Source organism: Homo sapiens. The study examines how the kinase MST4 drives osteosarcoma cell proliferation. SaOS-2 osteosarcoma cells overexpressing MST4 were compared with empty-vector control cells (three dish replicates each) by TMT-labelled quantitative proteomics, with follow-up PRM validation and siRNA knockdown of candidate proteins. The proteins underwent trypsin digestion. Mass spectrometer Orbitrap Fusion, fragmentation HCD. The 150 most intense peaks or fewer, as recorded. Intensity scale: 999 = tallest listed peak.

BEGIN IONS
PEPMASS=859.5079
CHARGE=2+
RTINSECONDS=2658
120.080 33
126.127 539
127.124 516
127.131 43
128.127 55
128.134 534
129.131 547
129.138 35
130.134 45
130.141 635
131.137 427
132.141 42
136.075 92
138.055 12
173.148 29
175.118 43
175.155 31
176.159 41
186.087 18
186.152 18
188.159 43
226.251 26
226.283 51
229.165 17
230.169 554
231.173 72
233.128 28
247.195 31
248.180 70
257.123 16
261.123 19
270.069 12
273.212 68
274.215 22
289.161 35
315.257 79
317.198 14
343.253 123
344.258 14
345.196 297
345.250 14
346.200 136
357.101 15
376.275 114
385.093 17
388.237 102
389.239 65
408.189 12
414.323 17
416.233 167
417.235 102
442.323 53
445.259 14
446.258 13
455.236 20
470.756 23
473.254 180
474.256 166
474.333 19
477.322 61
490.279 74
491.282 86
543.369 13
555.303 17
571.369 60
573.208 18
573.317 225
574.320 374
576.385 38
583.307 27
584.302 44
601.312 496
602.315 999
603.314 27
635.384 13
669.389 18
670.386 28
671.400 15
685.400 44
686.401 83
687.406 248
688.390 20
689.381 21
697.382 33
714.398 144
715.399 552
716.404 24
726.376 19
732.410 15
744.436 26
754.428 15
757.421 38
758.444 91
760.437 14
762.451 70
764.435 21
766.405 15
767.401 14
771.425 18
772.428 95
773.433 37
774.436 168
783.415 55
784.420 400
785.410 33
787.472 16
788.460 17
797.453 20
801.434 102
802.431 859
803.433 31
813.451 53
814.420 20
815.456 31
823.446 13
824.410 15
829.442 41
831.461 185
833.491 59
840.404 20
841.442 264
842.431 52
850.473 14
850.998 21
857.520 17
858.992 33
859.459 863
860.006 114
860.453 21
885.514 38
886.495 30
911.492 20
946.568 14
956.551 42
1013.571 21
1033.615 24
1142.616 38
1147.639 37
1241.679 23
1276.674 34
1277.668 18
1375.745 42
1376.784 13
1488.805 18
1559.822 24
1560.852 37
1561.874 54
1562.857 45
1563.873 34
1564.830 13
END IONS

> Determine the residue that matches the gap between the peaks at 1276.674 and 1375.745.
The residue matching the gap of 99.071 is valine (V), residue mass 99.068.

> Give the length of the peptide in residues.
12 residues in total.

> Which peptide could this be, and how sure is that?
(tmt)-IVENSLAGEVTK(tmt) (very strong)

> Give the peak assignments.
  126.127 tag reporter
  127.124 tag reporter
  127.131 tag reporter
  128.127 tag reporter
  128.134 tag reporter
  129.131 tag reporter
  129.138 tag reporter
  130.134 tag reporter
  130.141 tag reporter
  131.137 tag reporter
  132.141 tag reporter isotope
  230.169 intact tag
  231.173 intact tag isotope
  315.257 a1
  343.253 b1
  344.258 b1 isotope
  376.275 y1
  414.323 a2
  442.323 b2
  477.322 y2
  543.369 a3
  571.369 b3
  574.320 y9(2+)
  576.385 y3
  685.400 b4
  687.406 y4-18
  688.390 y11(2+)
  744.436 y5-18
  754.428 b5-18
  762.451 y5
  772.428 b5
  773.433 b5 isotope
  833.491 y6
  850.998 parent-17(2+)
  857.520 a6
  885.514 b6
  946.568 y7
  956.551 b7
  1013.571 b8
  1033.615 y8
  1142.616 b9
  1147.639 y9
  1241.679 b10
  1276.674 y10
  1277.668 y10 isotope
  1375.745 y11

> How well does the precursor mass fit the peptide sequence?
The calculated value is m/z 859.5086, and the resulting error is -0.9 ppm.

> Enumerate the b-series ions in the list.
b1, b2, b3, b4, b5, b6, b7, b8, b9 and b10.

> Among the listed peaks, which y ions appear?
y1, y2, y3, y5, y6, y7, y8, y9, y10 and y11.

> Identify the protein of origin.
Dehydrogenase/reductase SDR family member 7 (DHRS7, Q9Y394), residues 241 to 252.